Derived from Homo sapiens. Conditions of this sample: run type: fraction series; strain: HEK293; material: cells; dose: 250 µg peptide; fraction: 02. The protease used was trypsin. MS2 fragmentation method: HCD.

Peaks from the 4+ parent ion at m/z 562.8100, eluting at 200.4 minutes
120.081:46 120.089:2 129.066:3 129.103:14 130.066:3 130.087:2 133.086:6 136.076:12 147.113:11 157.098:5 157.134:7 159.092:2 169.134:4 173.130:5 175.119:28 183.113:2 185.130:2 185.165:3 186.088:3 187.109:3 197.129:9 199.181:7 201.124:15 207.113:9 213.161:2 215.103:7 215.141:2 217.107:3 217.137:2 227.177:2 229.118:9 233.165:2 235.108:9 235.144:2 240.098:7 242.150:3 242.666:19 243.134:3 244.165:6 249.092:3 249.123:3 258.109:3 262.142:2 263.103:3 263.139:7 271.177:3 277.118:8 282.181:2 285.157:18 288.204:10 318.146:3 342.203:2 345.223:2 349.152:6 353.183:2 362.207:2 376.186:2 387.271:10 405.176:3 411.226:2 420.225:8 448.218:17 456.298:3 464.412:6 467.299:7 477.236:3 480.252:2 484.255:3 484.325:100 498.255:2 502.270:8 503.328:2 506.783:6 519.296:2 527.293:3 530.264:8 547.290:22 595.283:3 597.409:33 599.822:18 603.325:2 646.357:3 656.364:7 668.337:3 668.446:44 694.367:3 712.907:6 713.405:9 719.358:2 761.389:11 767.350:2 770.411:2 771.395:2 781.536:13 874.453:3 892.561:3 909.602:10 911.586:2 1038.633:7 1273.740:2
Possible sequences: {"VGQYVVDLTSFEQLALPVLR selected as M+1": "favoured, 80%", "VGQYVVDLTSFEQ(+0.98)LALPVLR": "outside chance, 10%"}
Protein: Cancer-related nucleoside-triphosphatase (NTPCR, Q9BSD7); Position in protein: 78-97; Taxon: Homo sapiens; Neutral mass: 2247.211 Da (M+1 peak)
Fragment matches (first sequence):
mz,ion
175.12,y1
288.20,y2
387.27,y3
484.33,y4
242.67,y4^2
597.41,y5
668.45,y6
781.54,y7
909.60,y8
1038.63,y9
157.10,b2
285.16,b3
448.22,b4
547.29,b5
646.36,b6
761.39,b7
271.18,y2-17
467.30,y4-17
892.56,y8-17
530.26,b5-17
129.10,a2
420.23,a4
519.30,a5
157.13,LA-28 internal
169.13,PV-28 internal
185.13,LA internal
185.17,VL-28 internal
186.09,GQ internal
187.11,VD-28 internal
197.13,PV internal
201.12,DL-28 internal
207.11,SF-28 internal
213.16,VL internal
215.10,VD internal
215.14,LT internal
229.12,DL internal
235.11,SF internal
235.14,YV-28 internal
240.10,EQ-18 internal
242.15,QL internal
249.12,FE-28 internal
258.11,EQ internal
263.14,YV internal
277.12,FE internal
282.18,ALP internal
349.15,GQY internal
362.21,YVV internal
405.18,FEQ internal
477.24,YVVD internal
120.08,imm. F
136.08,imm. Y